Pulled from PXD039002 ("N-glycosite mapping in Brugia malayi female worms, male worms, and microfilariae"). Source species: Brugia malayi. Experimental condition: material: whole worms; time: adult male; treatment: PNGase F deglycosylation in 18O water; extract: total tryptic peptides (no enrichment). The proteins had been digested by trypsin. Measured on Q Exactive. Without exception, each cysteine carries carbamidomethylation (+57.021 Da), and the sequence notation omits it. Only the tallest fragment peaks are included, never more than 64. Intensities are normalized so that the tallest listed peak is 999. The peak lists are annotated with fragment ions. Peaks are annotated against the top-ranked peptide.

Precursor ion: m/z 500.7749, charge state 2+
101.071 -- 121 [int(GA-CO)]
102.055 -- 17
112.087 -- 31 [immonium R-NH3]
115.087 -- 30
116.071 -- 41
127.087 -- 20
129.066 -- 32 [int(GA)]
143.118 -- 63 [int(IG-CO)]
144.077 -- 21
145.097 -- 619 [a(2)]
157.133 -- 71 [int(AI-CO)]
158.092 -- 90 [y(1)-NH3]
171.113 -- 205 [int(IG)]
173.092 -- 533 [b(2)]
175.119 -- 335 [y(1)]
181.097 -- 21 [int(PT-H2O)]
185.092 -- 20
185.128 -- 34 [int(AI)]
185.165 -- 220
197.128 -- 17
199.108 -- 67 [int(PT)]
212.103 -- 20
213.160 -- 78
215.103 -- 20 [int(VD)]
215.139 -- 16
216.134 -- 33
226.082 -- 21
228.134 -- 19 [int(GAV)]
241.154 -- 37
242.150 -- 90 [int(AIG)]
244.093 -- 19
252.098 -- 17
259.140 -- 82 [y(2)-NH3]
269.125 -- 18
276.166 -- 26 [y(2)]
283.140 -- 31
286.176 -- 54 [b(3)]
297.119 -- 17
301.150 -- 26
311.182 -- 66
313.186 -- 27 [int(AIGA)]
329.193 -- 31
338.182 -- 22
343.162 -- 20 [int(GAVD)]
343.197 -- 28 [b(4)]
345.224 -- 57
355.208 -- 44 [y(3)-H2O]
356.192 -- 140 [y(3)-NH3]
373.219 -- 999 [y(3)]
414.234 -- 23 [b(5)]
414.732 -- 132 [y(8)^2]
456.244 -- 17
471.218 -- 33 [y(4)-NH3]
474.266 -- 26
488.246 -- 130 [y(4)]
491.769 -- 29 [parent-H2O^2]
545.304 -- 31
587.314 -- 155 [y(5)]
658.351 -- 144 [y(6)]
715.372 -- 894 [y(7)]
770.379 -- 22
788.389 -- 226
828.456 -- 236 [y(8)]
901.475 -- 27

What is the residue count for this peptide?
10 residues.

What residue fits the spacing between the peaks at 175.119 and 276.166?
The separation is 101.047, consistent with threonine (T) at residue mass 101.048.

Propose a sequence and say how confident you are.
TAIGAVDPTR [0.99]

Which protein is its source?
Bm10819 (Bm10819, A0A0J9Y1N4), residues 138 to 147 (other genes whose proteins hold it: 1).

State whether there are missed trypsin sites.
No site was missed.

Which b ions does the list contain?
b2, b3, b4 and b5.

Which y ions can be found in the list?
y1, y2, y3, y4, y5, y6, y7 and y8.